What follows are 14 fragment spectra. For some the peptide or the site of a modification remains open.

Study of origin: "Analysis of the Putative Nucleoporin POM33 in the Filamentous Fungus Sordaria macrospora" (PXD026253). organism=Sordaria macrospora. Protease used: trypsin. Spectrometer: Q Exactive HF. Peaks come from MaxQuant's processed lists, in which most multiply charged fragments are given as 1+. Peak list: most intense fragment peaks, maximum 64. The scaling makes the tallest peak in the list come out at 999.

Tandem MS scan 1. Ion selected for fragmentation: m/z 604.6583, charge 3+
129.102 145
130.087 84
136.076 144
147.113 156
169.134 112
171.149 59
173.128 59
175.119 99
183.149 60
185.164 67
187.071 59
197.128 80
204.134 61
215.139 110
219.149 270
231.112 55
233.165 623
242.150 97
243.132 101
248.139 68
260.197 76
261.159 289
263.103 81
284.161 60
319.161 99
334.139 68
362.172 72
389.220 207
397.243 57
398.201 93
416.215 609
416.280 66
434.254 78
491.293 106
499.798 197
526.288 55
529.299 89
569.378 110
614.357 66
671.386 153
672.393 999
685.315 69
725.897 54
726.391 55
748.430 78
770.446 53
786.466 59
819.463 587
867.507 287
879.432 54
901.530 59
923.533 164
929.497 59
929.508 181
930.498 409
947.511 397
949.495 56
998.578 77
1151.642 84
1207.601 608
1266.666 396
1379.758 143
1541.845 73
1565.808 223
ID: VFDALN[+0.9840]DIHQLEVGIK
Chance of being right: 99%
Other possibilities: none in contention
Formula: C82H130N20O26 | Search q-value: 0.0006
Fragment matches:
ion	m/z
y1-H2O	129.102
y1-NH3	130.087
y1	147.113
a2	219.149
y2	260.197
b3	362.172
y4	416.280
y13^2	725.897
y7	786.466
y8	923.533
y10	1151.642
y11	1266.666
y12	1379.758
y14	1565.808

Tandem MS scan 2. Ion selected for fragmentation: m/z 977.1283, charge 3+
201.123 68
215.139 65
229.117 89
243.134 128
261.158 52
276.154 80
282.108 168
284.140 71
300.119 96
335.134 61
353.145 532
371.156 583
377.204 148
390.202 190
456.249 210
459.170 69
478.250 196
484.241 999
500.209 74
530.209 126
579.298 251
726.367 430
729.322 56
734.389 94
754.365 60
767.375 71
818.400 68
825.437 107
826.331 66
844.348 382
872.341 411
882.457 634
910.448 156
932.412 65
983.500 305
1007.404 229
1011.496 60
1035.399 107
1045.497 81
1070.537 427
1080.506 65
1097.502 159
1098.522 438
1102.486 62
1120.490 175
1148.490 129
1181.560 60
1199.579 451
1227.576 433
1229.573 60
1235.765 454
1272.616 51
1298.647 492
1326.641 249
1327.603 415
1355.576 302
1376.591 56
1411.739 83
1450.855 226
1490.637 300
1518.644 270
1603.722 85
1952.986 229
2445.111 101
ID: DPSAIPWS[+27.9949]ETGADYIVESTGVFTTTEK
Chance of being right: 60%
Other possibilities: DPSAIPWSET[+27.9949]GADYIVESTGVFTTTEK, 20%
Fragment matches (top candidate):
ion	m/z
internal-VE-CO	201.123
internal-VE	229.117
y2	276.154
b3-H2O	282.108
internal-PW	284.140
b3	300.119
b4-H2O	353.145
b4	371.156
y3	377.204
a5	456.249
y4	478.250
b5	484.241
y5	579.298
y6	726.367
b7	767.375
y7	825.437
y8	882.457
y9	983.500
y10	1070.537
y11-H2O	1181.560
y11	1199.579
y12	1298.647
b13	1355.576
y13	1411.739
a14	1490.637
b14	1518.644

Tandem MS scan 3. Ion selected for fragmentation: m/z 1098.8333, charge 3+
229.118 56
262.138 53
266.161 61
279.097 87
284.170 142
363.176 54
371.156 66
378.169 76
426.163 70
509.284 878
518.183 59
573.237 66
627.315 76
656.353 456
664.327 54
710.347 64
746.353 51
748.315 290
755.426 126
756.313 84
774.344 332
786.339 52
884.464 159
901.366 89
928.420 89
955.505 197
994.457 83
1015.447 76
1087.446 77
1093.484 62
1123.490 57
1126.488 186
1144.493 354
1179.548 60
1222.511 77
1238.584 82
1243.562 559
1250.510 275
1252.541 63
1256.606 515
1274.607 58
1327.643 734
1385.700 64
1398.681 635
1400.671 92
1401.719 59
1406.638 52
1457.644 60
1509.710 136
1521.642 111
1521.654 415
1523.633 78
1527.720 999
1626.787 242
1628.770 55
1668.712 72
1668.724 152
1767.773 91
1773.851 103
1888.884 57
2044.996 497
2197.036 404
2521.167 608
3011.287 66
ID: LGLGGGGDM[+15.9949]PGSEVYDFVEAAD[-18.0106]GFAEVFPQHK
Chance of being right: 85%
Other possibilities: none in contention
Formula: C148H212N36O48S
Fragment matches:
ion	m/z
internal-EV	229.118
y2-H2O	266.161
internal-YD	279.097
y2	284.170
internal-PQH	363.176
internal-PGSE	371.156
internal-VYD	378.169
internal-YDF	426.163
y4	509.284
b8	627.315
y5	656.353
y12^2	664.327
b9-CH4SO	710.347
a9	746.353
y6	755.426
b9	774.344
y7	884.464
b11	928.420
y8	955.505
b12	1015.447
b13-H2O	1126.488
b13	1144.493
y11-H2O	1238.584
b14	1243.562
y11	1256.606
y12	1327.643
y13	1398.681
b15	1406.638
y14-H2O	1509.710
b16	1521.654
y14	1527.720
y15	1626.787
b17	1668.724
b18	1767.773
y16	1773.851
y17	1888.884
y23	2521.167

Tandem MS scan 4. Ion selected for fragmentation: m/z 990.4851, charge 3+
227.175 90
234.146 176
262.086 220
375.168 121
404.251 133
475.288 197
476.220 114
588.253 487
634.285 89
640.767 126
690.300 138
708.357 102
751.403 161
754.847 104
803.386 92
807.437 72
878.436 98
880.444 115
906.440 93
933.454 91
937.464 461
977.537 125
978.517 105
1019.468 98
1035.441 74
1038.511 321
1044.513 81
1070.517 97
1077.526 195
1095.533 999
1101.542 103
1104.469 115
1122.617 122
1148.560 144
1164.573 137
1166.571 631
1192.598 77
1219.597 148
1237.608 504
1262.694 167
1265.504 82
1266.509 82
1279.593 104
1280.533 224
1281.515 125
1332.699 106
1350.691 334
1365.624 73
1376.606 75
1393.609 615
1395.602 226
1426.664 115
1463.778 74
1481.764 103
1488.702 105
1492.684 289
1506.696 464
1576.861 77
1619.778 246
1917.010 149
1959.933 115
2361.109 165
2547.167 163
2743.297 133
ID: NM[+15.9949]ITGTSQADC[+71.0371]AILIIAAGTGEFEAGISK
Chance of being right: 40%
Other possibilities: none in contention
Fragment matches:
ion	m/z
internal-IL	227.175
y2	234.146
b2	262.086
b3	375.168
y4	404.251
y5	475.288
b4	476.220
b6	634.285
y7	751.403
y8	880.444
y9	937.464
b10	1035.441
y10	1038.511
y11-H2O	1077.526
y11	1095.533
y12-H2O	1148.560
y12	1166.571
y13-H2O	1219.597
y13	1237.608
b12	1280.533
y14	1350.691
a13	1365.624
b13	1393.609
y15	1463.778
b14	1506.696
y16	1576.861
b15	1619.778
y19-H2O	1917.010

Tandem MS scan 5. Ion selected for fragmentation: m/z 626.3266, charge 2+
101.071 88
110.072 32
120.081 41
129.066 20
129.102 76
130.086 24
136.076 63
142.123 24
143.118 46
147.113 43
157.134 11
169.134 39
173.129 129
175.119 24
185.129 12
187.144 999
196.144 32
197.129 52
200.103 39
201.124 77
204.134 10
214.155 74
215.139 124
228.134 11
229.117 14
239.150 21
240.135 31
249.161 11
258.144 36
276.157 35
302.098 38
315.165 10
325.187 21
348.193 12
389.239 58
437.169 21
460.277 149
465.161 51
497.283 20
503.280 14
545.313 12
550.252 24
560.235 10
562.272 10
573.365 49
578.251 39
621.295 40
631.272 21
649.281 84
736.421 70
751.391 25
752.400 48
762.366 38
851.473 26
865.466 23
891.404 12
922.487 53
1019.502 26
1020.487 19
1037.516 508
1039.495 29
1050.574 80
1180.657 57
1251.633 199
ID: TLN[+0.9840]GEYIALEK
Chance of being right: 99%
Other possibilities: none in contention
Formula: C56H90N12O20 | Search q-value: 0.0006
Fragment matches:
ion	m/z
y1-H2O	129.102
y1-NH3	130.086
imm Y	136.076
y1	147.113
internal-IA-CO	157.134
internal-IA	185.129
a2	187.144
b2-H2O	197.129
internal-LN[+0.9840]-CO	201.124
b2	215.139
internal-LN[+0.9840]	229.117
y2-H2O	258.144
y2	276.157
internal-N[+0.9840]GE	302.098
internal-YIA	348.193
y3	389.239
y4	460.277
internal-N[+0.9840]GEY	465.161
y5	573.365
y6	736.421
y7	865.466
y8	922.487
y9-H2O	1019.502
y9-NH3	1020.487
y9	1037.516

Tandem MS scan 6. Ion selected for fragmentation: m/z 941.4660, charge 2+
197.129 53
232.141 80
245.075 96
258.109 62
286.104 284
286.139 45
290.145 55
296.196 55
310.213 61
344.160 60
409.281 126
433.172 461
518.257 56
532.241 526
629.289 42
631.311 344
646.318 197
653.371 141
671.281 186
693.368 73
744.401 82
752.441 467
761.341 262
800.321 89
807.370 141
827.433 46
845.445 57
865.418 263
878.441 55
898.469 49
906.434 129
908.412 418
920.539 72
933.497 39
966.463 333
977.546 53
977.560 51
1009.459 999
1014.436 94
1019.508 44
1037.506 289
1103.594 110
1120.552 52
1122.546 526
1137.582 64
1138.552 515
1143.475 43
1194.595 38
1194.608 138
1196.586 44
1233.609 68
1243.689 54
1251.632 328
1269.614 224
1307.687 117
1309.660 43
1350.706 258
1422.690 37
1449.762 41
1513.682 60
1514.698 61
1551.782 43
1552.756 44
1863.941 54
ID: [+27.9949]-GEAFVVITATGDNTFVGR
Chance of being right: 85%
Other possibilities: none in contention
Formula: C83H128N22O28 | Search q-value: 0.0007
Fragment matches:
ion	m/z
y2	232.141
a3	258.109
b3	286.104
b4	433.172
b5	532.241
b6	631.311
y6	693.368
b7	744.401
b8-H2O	827.433
b8	845.445
y8	865.418
b9-H2O	898.469
y9	966.463
y10	1037.506
y11-H2O	1120.552
y11	1138.552
y12	1251.632
y13	1350.706
y14	1449.762

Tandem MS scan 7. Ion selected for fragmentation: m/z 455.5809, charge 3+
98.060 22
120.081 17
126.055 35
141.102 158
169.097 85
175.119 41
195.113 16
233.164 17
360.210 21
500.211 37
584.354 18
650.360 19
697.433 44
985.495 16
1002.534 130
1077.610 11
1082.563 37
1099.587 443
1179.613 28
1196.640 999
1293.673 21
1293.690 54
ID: APPPPADLPLAQR with a sodium ion in place of a proton (+21.982 Da) (unlocalised)
Chance of being right: 90%
Other possibilities: none in contention
Fragment matches:
ion	m/z
a2	141.102
b2	169.097
y1	175.119
internal-PP	195.113
internal-PPPAD[+21.9819]	500.211
y5	584.354
y6	697.433
y9	1002.534
y10-NH3	1082.563
y10	1099.587
y11-NH3	1179.613
y11	1196.640
y12	1293.690

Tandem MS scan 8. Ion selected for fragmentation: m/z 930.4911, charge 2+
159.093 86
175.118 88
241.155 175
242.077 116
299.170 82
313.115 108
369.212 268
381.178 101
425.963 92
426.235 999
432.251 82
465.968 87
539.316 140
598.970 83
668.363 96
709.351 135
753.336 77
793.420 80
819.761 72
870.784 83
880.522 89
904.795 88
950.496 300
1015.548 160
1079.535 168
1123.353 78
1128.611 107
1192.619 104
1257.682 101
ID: [+27.9949]-VLQGLEIELQSQLSM[+15.9949]K
Chance of being right: 90%
Other possibilities: none in contention
Formula: C80H138N20O28S | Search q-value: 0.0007
Fragment matches:
ion	m/z
b2	241.155
internal-LQG	299.170
b3	369.212
y3	381.178
b4	426.235
b5	539.316
b6	668.363
y6	709.351
y8	950.496
y9	1079.535
y10	1192.619

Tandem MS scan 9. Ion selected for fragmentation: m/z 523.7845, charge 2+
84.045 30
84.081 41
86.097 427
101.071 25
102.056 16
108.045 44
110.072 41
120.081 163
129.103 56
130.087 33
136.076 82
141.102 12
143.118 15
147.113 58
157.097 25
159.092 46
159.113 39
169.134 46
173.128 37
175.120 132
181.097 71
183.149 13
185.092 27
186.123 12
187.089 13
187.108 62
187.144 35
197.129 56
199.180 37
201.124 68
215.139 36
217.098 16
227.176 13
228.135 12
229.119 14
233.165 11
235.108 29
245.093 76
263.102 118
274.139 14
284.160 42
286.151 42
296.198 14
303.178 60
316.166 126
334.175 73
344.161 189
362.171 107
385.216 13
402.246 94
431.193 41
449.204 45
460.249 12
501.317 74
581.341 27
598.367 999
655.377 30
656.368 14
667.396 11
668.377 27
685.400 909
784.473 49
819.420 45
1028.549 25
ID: [+27.9949]-FSVSPVVQR
Chance of being right: 75%
Other possibilities: FS[+27.9949]VSPVVQR, 10%
Fragment matches (top candidate):
ion	m/z
imm Q-NH3	84.045
imm Q	101.071
imm F	120.081
internal-SP-CO	157.097
internal-SV-CO	159.113
internal-PV-CO	169.134
y1	175.120
internal-SP	185.092
internal-SV	187.108
internal-PV	197.129
internal-VQ	228.135
a2	235.108
b2-H2O	245.093
b2	263.102
internal-SVS	274.139
internal-VSP	284.160
y2-NH3	286.151
internal-PVV	296.198
y2	303.178
a3	334.175
b3-H2O	344.161
b3	362.171
y3-NH3	385.216
y3	402.246
b4-H2O	431.193
b4	449.204
y4	501.317
y5-NH3	581.341
y5	598.367
y6-H2O	667.396
y6-NH3	668.377
y6	685.400
y7	784.473

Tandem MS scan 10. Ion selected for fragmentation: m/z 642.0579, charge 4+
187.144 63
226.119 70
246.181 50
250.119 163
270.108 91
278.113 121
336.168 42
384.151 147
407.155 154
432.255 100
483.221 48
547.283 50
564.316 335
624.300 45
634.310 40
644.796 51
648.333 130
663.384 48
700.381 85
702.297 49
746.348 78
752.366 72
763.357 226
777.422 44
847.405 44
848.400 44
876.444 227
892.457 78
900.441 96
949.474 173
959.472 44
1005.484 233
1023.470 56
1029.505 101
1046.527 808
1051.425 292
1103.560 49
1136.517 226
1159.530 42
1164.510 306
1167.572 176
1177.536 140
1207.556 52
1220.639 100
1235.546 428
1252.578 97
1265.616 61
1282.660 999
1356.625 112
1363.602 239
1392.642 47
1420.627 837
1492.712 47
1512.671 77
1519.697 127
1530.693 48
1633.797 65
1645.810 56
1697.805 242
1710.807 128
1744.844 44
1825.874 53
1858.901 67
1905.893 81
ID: [+57.0215]-SVEM[+15.9949]HHEQLAQGVPGDNVGFNVK
Chance of being right: 65%
Other possibilities: none in contention
Fragment matches:
ion	m/z
b2-H2O	226.119
y2	246.181
internal-PGD	270.108
internal-PGDN	384.151
internal-PGDNV	483.221
y5-NH3	547.283
y5	564.316
y6	663.384
b12-NH3^2	702.297
y7	777.422
y8	892.457
y9	949.474
y10-NH3	1029.505
y10	1046.527
b8	1051.425
a9	1136.517
b9	1164.510
a10	1207.556
b10	1235.546
b12-CH4SO	1356.625
b11	1363.602
b12	1420.627
b13	1519.697

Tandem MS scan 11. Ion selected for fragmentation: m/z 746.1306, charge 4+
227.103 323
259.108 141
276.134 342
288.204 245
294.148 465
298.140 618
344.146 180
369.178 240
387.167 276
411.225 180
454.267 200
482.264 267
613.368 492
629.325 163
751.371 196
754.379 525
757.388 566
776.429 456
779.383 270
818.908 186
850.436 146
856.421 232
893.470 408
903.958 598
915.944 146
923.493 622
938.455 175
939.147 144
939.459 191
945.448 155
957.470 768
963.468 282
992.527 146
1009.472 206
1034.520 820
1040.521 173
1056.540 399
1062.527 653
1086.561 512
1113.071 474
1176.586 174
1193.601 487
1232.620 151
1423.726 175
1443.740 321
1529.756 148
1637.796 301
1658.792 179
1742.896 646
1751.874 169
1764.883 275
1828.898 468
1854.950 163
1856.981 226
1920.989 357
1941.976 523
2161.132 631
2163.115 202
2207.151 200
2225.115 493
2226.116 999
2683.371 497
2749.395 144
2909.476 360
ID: not identified

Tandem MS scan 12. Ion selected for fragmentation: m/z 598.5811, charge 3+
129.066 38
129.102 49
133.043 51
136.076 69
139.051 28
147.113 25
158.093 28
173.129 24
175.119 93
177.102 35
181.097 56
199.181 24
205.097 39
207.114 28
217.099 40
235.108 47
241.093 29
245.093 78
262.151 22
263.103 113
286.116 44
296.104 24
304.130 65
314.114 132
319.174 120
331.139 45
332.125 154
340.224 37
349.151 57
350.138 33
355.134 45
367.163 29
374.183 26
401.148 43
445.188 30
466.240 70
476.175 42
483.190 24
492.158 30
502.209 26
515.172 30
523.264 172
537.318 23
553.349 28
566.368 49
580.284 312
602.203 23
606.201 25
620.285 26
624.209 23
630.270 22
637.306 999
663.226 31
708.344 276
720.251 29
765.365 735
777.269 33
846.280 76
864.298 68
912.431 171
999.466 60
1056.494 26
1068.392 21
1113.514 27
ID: [+27.9949]-FSSC[+57.0215]GGGGGSFGAGGGFGSR
Chance of being right: 45%
Other possibilities: FS[+27.9949]SC[+57.0215]GGGGGSFGAGGGFGSR, 25%; FSS[+27.9949]C[+57.0215]GGGGGSFGAGGGFGSR, 15%
Fragment matches (top candidate):
ion	m/z
internal-GA	129.066
imm C(cam)	133.043
y1-NH3	158.093
y1	175.119
internal-FG-CO	177.102
internal-FG	205.097
a2	235.108
b2-H2O	245.093
y2	262.151
b2	263.103
y3	319.174
b3-H2O	332.125
internal-GGSF	349.151
b3	350.138
y9-H2O^2	374.183
y4	466.240
b4-H2O	492.158
y5	523.264
y6	580.284
b6-H2O	606.201
y7-NH3	620.285
b6	624.209
y7	637.306
b7-H2O	663.226
y8	708.344
y9	765.365
b9-H2O	777.269
b10-H2O	864.298
y10	912.431
y11	999.466
y12	1056.494
b12-H2O	1068.392
y13	1113.514

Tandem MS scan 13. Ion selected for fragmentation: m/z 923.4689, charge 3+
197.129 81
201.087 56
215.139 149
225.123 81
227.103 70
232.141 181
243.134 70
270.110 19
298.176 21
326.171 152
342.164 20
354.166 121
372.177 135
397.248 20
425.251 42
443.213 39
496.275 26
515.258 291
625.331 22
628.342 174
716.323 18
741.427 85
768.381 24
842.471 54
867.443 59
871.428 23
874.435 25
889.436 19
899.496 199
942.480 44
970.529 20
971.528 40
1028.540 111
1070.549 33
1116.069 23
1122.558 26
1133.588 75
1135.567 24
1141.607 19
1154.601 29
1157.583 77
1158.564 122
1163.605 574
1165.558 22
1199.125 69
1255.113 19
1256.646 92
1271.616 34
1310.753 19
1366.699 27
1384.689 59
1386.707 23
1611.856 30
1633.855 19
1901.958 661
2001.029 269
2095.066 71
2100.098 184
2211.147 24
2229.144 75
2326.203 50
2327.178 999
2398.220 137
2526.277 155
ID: EIEAPEVVPGDILQVEEGTIIPADGR and a sodium ion in place of a proton (+21.982 Da), position not fixed by the fragments
Chance of being right: 90%
Other possibilities: none in contention
Fragment matches:
ion	m/z
internal-VP	197.129
internal-EA	201.087
a2	215.139
b2-H2O	225.123
internal-PE	227.103
y2	232.141
b2	243.134
internal-PEV	326.171
b3-H2O	354.166
b3	372.177
b4	443.213
y5	515.258
y6	628.342
y7	741.427
b7	768.381
y8	842.471
b8	867.443
y9	899.496
y18-H2O^2	942.480
y10	1028.540
y22-H2O^2	1154.601
y11	1157.583
y22^2	1163.605
y23^2	1199.125
y12	1256.646
b12	1271.616
b13-H2O	1366.699
b13	1384.689
y18	1901.958
y19	2001.029
y20	2100.098
y21-H2O	2211.147
y21	2229.144
y22	2326.203
y24	2526.277

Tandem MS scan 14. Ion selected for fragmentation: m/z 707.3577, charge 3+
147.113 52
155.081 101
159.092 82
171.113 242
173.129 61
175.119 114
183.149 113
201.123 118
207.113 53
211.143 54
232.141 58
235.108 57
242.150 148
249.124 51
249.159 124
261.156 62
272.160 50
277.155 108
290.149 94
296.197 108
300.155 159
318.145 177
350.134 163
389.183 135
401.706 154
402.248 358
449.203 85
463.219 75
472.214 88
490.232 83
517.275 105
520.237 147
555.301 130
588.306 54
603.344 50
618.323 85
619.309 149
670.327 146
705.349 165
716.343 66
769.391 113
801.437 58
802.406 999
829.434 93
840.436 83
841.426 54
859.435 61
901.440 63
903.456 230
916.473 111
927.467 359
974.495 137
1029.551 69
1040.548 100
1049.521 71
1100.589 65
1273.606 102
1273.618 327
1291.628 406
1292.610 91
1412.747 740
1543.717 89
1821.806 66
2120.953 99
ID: AVAYDVPIPGYATPSTN[+0.9840]NLR
Chance of being right: 95%
Other possibilities: none in contention
Formula: C95H146N24O31 | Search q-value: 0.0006
Fragment matches:
ion	m/z
internal-PG	155.081
b2	171.113
y1	175.119
internal-PI-CO	183.149
internal-AY-CO	207.113
internal-PI	211.143
internal-AY	235.108
b3	242.150
internal-PGY	318.145
internal-AYD	350.134
internal-PGYA	389.183
y7^2	401.706
y3	402.248
internal-VAYD	449.203
internal-PGYAT	490.232
y4	517.275
b5	520.237
y5	618.323
b6	619.309
y6	705.349
y7	802.406
b8	829.434
y8	903.456
y9	974.495
y12-H2O	1273.618
y12	1291.628